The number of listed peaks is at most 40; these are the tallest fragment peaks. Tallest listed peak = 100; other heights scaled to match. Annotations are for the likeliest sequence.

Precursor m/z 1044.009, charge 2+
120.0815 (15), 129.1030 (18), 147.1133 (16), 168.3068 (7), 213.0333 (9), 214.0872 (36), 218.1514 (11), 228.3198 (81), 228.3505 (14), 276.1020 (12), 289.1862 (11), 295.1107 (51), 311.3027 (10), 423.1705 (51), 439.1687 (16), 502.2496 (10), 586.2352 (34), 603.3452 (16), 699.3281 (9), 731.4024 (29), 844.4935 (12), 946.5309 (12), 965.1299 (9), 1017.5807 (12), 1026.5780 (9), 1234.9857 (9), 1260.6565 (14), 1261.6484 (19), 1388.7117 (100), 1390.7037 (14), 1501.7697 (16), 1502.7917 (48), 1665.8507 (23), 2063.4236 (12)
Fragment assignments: 1388.7117 y14, 295.1107 b2, 423.1705 b3, 586.2352 b4, 731.4024 y7, 129.1030 y1-H2O, 147.1133 y1, 603.3452 y6, 1501.7697 y15, 439.1687 internal-M(+15.99)QY, 120.0815 imm F, 1260.6565 y12, 276.1020 internal-M(+15.99)Q, 844.4935 y8, 218.1514 y2, 289.1862 y3, 699.3281 b5
Possible sequences:
  FM(+15.99)QYLGADEATIQSQVAAK	secure
Modifications: oxidation on M2
Elemental formula: C91H143N23O31S
Backbone bonds with an ion: 11 of 18
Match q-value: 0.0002
Precursor neutral mass: 2086.003 Da
Residues the ladder does not order: F1-M2, G6-A7, D8-T11, S14-V16

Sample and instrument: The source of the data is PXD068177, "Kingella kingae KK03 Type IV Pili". The sample material stems from Kingella kingae PYKK081. Recorded for this sample: strain: KK03; genotype: wild type; material: purified type IV pili; medium: chocolate agar. The protein sample was treated with trypsin for digestion. The spectra were recorded on Orbitrap Exploris 480.